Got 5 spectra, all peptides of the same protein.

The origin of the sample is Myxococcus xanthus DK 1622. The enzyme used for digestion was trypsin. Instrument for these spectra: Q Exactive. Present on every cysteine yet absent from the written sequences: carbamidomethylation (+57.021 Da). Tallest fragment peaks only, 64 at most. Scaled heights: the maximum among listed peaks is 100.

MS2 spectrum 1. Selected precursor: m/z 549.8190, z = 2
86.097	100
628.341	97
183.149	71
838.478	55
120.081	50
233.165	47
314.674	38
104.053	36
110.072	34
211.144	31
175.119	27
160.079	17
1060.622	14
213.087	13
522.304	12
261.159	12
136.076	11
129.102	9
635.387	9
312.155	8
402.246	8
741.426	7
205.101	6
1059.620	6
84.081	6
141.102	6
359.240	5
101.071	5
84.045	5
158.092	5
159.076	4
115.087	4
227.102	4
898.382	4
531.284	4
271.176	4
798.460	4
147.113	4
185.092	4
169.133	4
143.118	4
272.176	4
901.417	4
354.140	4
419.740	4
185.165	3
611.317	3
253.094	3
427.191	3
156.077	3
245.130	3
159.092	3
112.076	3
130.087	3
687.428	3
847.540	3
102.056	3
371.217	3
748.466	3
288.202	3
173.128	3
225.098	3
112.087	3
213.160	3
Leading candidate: LFPLPEVQR (prob. 99%)
Peak labels:
  175.119 y1
  402.246 y3
  531.284 y4
  628.341 y5
  314.674 y5++
  741.426 y6
  371.217 y6++
  838.478 y7
  419.740 y7++
  261.159 b2
  158.092 y1-NH3
  611.317 y5-NH3
  233.165 a2
  183.149 internal PL-CO
  211.144 internal PL
  227.102 internal PE
  245.130 internal FP
  84.045 imm(E-H2O)
  86.097 imm(L/I)
  101.071 imm(Q)
  102.056 imm(E)
  112.087 imm(R-NH3)
  120.081 imm(F)
Likely interfering peptide: MTTDHPDVIIYALR, 3+, precursor 548.95. Ions: y2 288.202, y3 359.240, y4 522.304, y5 635.387, y7 847.540, y9 1059.620

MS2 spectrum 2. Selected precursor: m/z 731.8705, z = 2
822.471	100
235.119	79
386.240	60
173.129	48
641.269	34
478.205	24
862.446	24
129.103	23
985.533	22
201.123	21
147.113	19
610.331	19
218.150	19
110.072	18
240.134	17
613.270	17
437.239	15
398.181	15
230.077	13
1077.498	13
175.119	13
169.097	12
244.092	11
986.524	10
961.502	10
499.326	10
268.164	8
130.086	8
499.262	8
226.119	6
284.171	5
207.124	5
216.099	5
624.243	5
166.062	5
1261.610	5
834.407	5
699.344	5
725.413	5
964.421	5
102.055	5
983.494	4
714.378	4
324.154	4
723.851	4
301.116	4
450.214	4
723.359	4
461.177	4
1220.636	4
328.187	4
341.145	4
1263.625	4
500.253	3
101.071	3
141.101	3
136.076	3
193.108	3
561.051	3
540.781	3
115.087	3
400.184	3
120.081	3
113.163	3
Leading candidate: NEPHYPPEIPAAK (prob. 99%)
Peak labels:
  147.113 y1
  218.150 y2
  386.240 y4
  499.326 y5
  725.413 y7
  822.471 y8
  985.533 y9
  610.331 y11++
  244.092 b2
  341.145 b3
  478.205 b4
  641.269 b5
  964.421 b8
  1077.498 b9
  129.103 y1-H2O
  130.086 y1-NH3
  201.123 y2-NH3
  461.177 b4-NH3
  624.243 b5-NH3
  216.099 a2
  613.270 a5
  723.359 parent-NH3++
  141.101 internal PA-CO
  169.097 internal PA
  207.124 internal PH-CO
  235.119 internal PH
  240.134 internal PAA
  324.154 internal PPE
  398.181 internal PHY
  437.239 internal PPEI
  102.055 imm(E)
  110.072 imm(H)
  136.076 imm(Y)

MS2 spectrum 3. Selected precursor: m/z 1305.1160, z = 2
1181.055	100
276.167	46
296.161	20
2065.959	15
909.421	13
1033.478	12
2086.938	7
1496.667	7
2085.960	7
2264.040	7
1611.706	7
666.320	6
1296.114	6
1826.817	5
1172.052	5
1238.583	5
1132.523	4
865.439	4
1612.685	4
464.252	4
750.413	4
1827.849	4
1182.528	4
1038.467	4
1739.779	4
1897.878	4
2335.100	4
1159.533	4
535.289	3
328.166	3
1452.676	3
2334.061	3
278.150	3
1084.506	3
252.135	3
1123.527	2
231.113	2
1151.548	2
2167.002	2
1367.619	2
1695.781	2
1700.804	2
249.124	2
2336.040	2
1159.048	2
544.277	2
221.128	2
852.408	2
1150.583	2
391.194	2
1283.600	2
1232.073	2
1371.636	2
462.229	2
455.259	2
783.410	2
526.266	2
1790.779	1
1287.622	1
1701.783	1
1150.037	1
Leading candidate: FTPPTPAASKDEESLEGWGFADTR (prob. 99%)
Peak labels:
  276.167 y2
  391.194 y3
  462.229 y4
  666.320 y6
  852.408 y7
  909.421 y8
  1038.467 y9
  1151.548 y10
  1238.583 y11
  1367.619 y12
  1496.667 y13
  1611.706 y14
  1739.779 y15
  1826.817 y16
  1897.878 y17
  2065.959 y19
  1033.478 y19++
  2167.002 y20
  2264.040 y21
  1132.523 y21++
  1181.055 y22++
  249.124 b2
  544.277 b5
  783.410 b8
  1371.636 b13
  1700.804 b16
  2334.061 b22
  1123.527 y21-H2O++
  1172.052 y22-H2O++
  231.113 b2-H2O
  328.166 b3-H2O
  526.266 b5-H2O
  221.128 a2
  1296.114 parent-H2O++
  278.150 internal TPP-H2O
  296.161 internal TPP
  455.259 internal PAASK
  464.252 internal PPTPA
  535.289 internal PPTPAA

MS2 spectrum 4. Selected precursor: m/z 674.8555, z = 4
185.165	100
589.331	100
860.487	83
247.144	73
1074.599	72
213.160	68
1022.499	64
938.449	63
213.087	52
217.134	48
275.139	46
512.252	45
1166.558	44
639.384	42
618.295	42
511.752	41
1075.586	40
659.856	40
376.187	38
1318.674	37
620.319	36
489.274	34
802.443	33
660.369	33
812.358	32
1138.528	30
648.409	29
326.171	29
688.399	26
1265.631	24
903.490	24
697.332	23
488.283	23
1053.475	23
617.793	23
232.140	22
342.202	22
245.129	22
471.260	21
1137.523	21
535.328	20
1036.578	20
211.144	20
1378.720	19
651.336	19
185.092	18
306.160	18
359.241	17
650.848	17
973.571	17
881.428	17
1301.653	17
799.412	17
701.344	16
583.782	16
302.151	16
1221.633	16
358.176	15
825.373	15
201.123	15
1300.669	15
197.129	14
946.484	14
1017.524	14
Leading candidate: LVEVATQHGACVIPFGGGTNVTEALR (prob. 90%)
Peak labels:
  359.241 y3
  488.283 y4
  589.331 y5
  688.399 y6
  802.443 y7
  903.490 y8
  1017.524 y10
  1221.633 y12
  1318.674 y13
  213.160 b2
  342.202 b3
  1166.558 b11
  583.782 b11++
  1265.631 b12
  1378.720 b13
  471.260 y4-NH3
  1300.669 y13-H2O
  1301.653 y13-NH3
  185.165 a2
  302.151 internal PFG

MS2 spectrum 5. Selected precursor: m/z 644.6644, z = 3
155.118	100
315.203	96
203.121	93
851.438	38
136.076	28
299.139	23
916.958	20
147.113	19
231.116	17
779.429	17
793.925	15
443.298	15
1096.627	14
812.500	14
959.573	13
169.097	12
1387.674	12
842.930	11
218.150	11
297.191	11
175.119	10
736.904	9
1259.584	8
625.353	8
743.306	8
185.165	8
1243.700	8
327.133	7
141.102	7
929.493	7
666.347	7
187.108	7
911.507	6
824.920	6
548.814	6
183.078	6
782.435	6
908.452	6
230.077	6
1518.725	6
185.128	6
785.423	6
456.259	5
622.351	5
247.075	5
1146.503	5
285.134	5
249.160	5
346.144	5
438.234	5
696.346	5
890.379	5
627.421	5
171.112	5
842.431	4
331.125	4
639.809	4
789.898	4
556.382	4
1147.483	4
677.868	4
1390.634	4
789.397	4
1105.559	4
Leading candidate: VMDNTQFHFGQALKPAK (prob. 99%)
Peak labels:
  147.113 y1
  218.150 y2
  315.203 y3
  443.298 y4
  556.382 y5
  627.421 y6
  812.500 y8
  959.573 y9
  1096.627 y10
  548.814 y10++
  1243.700 y11
  622.351 y11++
  736.904 y13++
  793.925 y14++
  851.438 y15++
  916.958 y16++
  231.116 b2
  346.144 b3
  297.191 y3-H2O
  677.868 y12-NH3++
  842.431 y15-H2O++
  842.930 y15-NH3++
  908.452 y16-NH3++
  203.121 a2
  141.102 internal PA-CO
  169.097 internal PA
  185.128 internal AL
  230.077 internal DN
  247.075 internal MD
  285.134 internal FH
  331.125 internal DNT

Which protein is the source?
Oxidase, FAD binding (MXAN_1676, Q1DBP5).

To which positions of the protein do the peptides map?
FTPPTPAASKDEESLEGWGFADTR (37-60), NEPHYPPEIPAAK (104-116), LVEVATQHGACVIPFGGGTNVTEALR (180-205), LFPLPEVQR (340-348), VMDNTQFHFGQALKPAK (379-395).

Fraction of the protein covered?
The covered part amounts to 89 of 631 residues (14%).